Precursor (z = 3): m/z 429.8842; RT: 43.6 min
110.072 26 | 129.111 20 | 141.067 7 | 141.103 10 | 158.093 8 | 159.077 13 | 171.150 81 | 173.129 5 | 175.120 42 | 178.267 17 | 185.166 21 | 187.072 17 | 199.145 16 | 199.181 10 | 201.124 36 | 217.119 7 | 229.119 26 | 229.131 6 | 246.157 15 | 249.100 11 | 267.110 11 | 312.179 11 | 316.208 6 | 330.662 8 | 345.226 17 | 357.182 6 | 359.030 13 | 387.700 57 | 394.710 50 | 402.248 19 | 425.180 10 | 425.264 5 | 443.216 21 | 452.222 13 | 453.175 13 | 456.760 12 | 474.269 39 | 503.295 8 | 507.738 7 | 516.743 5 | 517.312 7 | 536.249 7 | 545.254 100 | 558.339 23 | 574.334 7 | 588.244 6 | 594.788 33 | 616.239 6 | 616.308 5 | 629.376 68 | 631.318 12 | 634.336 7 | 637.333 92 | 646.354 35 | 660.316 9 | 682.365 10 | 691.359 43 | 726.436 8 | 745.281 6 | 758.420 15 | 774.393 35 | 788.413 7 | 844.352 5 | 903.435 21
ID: VVGEEHYEVAR
Reliability: 0.99
Calculated monoisotopic mass: 1286.6255 Da; Intensity explained: 60%; Bonds covered: 10 of 10; Residues whose order the peaks leave open: none
Ions assigned:
- imm. H, 110.07
- y1-NH3, 158.09
- int. GE-CO, 159.08
- a2, 171.15
- y1, 175.12
- int. GE, 187.07
- b2, 199.15
- int. EV-CO, 201.12
- int. EV, 229.12
- y2-NH3, 229.13
- y2, 246.16
- int. EH-H2O, 249.10
- int. EH, 267.11
- y3, 345.23
- y6++, 387.70
- y7-H2O++, 443.22
- y7++, 452.22
- int. GEEH, 453.18
- y4, 474.27
- y8-H2O++, 507.74
- y8++, 516.74
- y9-H2O++, 536.25
- y9++, 545.25
- y10++, 594.79
- y5, 637.33
- y6, 774.39
- y7, 903.44

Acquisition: The sample was sourced from Rhizobium etli CFN 42. Experimental condition: strain: CFN42; material: bacteroids from root nodules; setting: symbiosis with Phaseolus vulgaris; time: 18 days post-inoculation. Protein cleavage by trypsin. Instrument: LTQ; fragmentation: HCD.